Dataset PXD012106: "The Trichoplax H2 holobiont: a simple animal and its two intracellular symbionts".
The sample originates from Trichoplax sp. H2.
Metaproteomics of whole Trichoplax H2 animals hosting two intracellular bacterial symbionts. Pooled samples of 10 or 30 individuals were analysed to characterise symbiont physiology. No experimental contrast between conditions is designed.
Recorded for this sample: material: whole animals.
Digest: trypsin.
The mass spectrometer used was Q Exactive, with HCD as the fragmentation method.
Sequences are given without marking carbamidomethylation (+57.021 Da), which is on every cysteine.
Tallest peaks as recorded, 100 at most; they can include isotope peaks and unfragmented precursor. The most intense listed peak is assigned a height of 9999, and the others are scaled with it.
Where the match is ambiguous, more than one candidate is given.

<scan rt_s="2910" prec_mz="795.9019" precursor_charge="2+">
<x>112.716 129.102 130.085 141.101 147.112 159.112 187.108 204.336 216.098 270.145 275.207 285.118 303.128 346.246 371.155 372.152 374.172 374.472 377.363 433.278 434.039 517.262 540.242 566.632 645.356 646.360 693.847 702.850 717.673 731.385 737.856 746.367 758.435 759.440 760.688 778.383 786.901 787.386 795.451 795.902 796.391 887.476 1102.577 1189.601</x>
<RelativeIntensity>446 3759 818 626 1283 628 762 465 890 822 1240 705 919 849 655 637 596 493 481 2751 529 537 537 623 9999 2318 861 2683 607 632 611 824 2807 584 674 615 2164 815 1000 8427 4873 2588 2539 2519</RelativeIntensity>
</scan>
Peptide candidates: {"VSTNSSQELPDSAKK": 0.99}
PTMs: none
Calculated mass: 1589.7897 Da
Error: -0.3 ppm
Explained intensity: 80%
Cleavages seen: 11 of 14
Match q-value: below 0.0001
Observed mass: 1589.789 Da
Ion assignments:
y(6) 645.356
precursor^2 795.902
y(1)-H2O 129.102
y(7) 758.435
y(4) 433.278
y(13)^2 702.850
y(8) 887.476
y(10) 1102.577
y(11) 1189.601
y(6) 13C 646.360
precursor-H2O^2 786.901
y(1) 147.112
y(2) 275.207
internal STN 303.128
internal TN 216.098
y(13)-H2O^2 693.847
y(3) 346.246
y(14)^2 746.367
b(3)-H2O 270.145
y(1)-NH3 130.085
precursor-NH3^2 787.386
b(2) 187.108
internal STN-H2O 285.118
internal PDSA 371.155
a(2) 159.112
y(14)-NH3^2 737.856
y(7) 13C 759.440